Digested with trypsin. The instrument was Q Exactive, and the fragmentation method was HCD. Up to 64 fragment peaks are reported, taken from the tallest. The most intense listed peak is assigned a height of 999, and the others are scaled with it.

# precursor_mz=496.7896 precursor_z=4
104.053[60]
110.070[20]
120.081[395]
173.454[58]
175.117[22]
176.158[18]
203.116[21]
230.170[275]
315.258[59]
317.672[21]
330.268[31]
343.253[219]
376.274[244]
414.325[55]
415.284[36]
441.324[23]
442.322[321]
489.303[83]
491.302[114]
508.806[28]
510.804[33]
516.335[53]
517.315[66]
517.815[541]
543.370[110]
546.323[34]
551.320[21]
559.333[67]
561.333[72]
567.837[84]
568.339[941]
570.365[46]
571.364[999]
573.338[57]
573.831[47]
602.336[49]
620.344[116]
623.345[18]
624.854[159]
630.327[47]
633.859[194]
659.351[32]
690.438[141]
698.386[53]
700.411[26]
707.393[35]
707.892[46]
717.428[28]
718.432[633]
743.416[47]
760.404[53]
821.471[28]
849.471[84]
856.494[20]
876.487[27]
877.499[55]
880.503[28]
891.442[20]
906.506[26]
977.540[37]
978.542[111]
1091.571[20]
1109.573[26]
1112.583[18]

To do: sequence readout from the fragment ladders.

At charge 4+, a precursor m/z of 496.7896 gives a neutral mass of 1983.129 Da.

The y series goes from the C-terminus, and its starting value is water plus a proton (19.018):
y1 376.274: +357.256 = K(+229.16)
y2 491.302: +115.028 = D
y3 620.344: +129.042 = E
Subtract the last y ion from the whole peptide (MH+): 1363.79 = residues not identified by this step

Here is the b series, read from the N-terminus and starting from a proton (1.007):
b1 343.253: +342.246 = L/I with the terminal +229.16
b2 442.322: +99.069 = V
b3 571.364: +129.042 = E
b4 718.432: +147.068 = F
b5 849.471: +131.039 = M

The complement of y 620.344 lies 515.33 from b 849.471: residues not identified by this step

Sequence with mass gaps: (tmt)-LVEFM<gap 515.33>EDK(tmt). L stands for leucine or isoleucine, which have the same mass.

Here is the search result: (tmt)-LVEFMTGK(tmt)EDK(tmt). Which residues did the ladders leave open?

515.33: TGK(tmt), 515.327 by calculation
The whole peptide comes to 1983.132 Da, against 1983.129 measured.

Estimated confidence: 99%
Peak assignments:
  104.053 M immonium
  120.081 F immonium
  230.170 whole tag
  315.258 a(1)
  343.253 b(1)
  376.274 y(1)
  414.325 a(2)
  415.284 int. GK(tmt)
  442.322 b(2)
  489.303 y(4)^2
  491.302 y(2)
  508.806 y(5)-H2O^2
  516.335 int. TGK(tmt)
  517.815 y(5)^2
  543.370 a(3)
  559.333 y(6)-H2O^2
  568.339 y(6)^2
  571.364 b(3)
  602.336 y(3)-H2O
  620.344 y(3)
  624.854 y(7)-H2O^2
  633.859 y(7)^2
  659.351 int. GK(tmt)ED
  690.438 a(4)
  698.386 y(8)-H2O^2
  707.393 y(8)^2
  707.892 y(8)^2 isotope
  718.432 b(4)
  849.471 b(5)